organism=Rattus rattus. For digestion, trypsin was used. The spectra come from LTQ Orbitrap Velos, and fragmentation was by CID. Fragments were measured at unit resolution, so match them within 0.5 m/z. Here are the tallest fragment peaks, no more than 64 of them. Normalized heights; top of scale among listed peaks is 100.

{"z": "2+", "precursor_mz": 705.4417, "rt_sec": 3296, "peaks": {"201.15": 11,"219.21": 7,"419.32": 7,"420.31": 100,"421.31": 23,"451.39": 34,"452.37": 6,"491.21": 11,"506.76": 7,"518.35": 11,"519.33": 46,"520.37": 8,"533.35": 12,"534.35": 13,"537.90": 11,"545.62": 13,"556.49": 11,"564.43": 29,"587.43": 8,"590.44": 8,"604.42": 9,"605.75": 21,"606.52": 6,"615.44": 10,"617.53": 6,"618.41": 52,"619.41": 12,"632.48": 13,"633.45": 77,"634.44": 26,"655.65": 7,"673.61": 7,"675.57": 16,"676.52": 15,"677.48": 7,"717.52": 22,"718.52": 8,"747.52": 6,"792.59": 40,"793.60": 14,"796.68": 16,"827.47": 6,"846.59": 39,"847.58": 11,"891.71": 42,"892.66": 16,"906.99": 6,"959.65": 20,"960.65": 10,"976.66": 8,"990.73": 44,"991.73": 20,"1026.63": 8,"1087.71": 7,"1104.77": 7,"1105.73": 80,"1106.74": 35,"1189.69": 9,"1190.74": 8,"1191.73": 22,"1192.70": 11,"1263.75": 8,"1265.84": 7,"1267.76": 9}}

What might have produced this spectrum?
[iTRAQ8plex]-DVVVELK[iTRAQ8plex] - 99%

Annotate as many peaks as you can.
420.31 b(1)+; 421.31 b(1)+ iso1; 451.39 y(1)+; 452.37 y(1)+ iso1; 519.33 b(2)+; 520.37 b(2)+ iso1; 564.43 y(2)+; 590.44 a(3)+; 618.41 b(3)+; 619.41 b(3)+ iso1; 675.57 y(3)-H2O+; 717.52 b(4)+; 718.52 b(4)+ iso1; 792.59 y(4)+; 793.60 y(4)+ iso1; 846.59 b(5)+; 847.58 b(5)+ iso1; 891.71 y(5)+; 892.66 y(5)+ iso1; 959.65 b(6)+; 960.65 b(6)+ iso1; 990.73 y(6)+; 991.73 y(6)+ iso1

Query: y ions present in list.
y1, y2, y4, y5 and y6.

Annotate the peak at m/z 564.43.
The ion y(2)+ gives the peak at m/z 564.43; it corresponds to the last 2 residues (LK), charge 1+.